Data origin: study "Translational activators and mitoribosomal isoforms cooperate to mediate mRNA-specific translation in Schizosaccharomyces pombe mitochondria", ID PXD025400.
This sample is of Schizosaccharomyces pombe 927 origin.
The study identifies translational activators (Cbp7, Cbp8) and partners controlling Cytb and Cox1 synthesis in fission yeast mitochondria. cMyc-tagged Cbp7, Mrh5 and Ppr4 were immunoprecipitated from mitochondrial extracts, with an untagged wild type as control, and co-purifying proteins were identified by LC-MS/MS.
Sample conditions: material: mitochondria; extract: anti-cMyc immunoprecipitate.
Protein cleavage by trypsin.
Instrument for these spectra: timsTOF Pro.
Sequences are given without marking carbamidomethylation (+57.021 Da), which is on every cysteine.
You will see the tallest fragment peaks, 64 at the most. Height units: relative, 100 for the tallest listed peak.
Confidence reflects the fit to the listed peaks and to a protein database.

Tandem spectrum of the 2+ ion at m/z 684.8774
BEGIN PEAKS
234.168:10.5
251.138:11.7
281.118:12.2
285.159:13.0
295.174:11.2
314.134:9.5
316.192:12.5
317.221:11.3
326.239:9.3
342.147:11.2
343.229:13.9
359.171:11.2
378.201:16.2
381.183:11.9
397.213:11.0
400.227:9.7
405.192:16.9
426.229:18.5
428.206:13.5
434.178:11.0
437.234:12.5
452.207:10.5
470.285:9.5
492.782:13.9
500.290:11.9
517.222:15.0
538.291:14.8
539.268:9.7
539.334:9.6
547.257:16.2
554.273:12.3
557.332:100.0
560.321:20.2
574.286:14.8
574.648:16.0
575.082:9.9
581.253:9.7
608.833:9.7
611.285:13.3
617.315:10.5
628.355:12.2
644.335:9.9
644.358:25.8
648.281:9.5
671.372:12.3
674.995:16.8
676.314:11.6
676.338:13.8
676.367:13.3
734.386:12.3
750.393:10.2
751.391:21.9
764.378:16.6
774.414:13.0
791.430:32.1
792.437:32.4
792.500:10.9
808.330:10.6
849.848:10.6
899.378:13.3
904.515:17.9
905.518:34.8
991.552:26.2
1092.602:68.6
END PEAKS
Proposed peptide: LYTSLFSPEIAK 99%
PTMs: none; Precursor error: +4.8 ppm; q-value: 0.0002; Neutral mass: 1367.740 Da; Stretches of unproven order: L1-Y2, P8-K12
Assigned peaks:
y5	557.332
y6	644.358
y7	791.430
y8	904.515
y9	991.552
y10	1092.602
b3	378.201
y7-NH3	774.414
y10-NH3++	538.291
prec-NH3++	676.367
SPE internal	314.134
y7 isotope	792.437